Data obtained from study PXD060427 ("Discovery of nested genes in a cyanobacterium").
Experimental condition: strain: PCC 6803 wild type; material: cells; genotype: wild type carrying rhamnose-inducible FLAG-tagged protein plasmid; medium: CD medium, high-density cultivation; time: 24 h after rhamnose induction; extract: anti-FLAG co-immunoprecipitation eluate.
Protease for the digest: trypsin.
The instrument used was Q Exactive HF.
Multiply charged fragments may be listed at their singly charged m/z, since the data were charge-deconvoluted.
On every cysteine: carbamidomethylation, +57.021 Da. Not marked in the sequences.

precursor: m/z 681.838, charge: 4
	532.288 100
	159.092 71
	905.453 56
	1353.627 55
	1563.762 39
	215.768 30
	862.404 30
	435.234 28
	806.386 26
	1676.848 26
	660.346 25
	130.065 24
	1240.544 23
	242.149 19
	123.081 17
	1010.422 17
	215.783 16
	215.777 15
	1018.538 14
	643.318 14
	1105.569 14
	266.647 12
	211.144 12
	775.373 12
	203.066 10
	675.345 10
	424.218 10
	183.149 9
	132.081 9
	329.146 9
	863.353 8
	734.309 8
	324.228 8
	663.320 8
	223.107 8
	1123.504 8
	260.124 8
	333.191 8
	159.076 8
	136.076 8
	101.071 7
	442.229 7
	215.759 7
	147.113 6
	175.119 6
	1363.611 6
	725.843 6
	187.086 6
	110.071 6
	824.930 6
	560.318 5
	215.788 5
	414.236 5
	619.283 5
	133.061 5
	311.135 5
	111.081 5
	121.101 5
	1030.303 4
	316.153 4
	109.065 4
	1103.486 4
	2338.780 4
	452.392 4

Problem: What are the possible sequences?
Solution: {"SYENRPNNQHLPLIWSDQPPYR": 0.99}

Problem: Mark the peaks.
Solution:
| m/z | ion |
|---|---|
| 101.071 | immonium Q |
| 110.071 | immonium H |
| 136.076 | immonium Y |
| 159.092 | immonium W |
| 175.119 | y1 |
| 183.149 | internal LP-CO |
| 203.066 | internal SD |
| 211.144 | internal LP |
| 223.107 | a2 |
| 266.647 | y4²⁺ |
| 324.228 | internal LPL |
| 435.234 | y3 |
| 532.288 | y4 |
| 643.318 | y5-NH3 |
| 660.346 | y5 |
| 725.843 | b12²⁺ |
| 775.373 | y6 |
| 862.404 | y7 |
| 1103.486 | b9 |
| 1240.544 | b10 |
| 1353.627 | b11 |
| 1563.762 | b13 |
| 1676.848 | b14 |

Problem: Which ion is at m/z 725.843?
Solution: The signal at m/z 725.843 is annotated b12²⁺: the first 12 residues (SYENRPNNQHLP), charge 2+.

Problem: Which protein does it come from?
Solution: Sll0518 protein (sll0518, Q55466), residues 192 to 213.

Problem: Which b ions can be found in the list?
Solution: b9, b10, b11, b12, b13 and b14.